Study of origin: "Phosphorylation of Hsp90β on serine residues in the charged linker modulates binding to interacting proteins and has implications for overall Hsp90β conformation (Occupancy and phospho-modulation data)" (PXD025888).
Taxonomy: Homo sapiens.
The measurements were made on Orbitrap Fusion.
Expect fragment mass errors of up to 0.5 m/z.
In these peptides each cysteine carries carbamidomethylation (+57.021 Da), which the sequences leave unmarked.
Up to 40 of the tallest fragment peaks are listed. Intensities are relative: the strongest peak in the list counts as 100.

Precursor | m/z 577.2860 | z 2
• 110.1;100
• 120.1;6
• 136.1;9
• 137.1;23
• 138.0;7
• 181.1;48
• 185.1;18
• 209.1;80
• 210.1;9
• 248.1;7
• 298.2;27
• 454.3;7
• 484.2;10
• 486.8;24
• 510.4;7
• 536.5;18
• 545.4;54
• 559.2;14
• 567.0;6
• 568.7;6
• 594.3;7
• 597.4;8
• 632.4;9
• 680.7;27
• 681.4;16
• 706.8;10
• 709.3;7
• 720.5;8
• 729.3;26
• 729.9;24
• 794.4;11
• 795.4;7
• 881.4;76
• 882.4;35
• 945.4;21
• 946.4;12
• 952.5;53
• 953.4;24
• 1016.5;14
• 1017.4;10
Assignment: HASNM[Oxidation]LGELR[Label:13C(6)15N(4)]
Match probability: 99%
Also possible: n/a
Error: -0.9 ppm | Cleavages seen: 6 of 9 | Organism: Homo sapiens | Neutral mass: 1152.557 Da | Order taken from the database: S3-M5, G7-E8
Assignments: [(181.1, "a2"), (185.1, "y1"), (209.1, "b2"), (298.2, "y2"), (484.2, "y4"), (597.4, "y5"), (709.3, "b7-H2O"), (945.4, "y8"), (946.4, "y8 isotope"), (952.5, "b9-NH3"), (953.4, "b9-NH3 isotope"), (1016.5, "y9"), (1017.4, "y9 isotope")]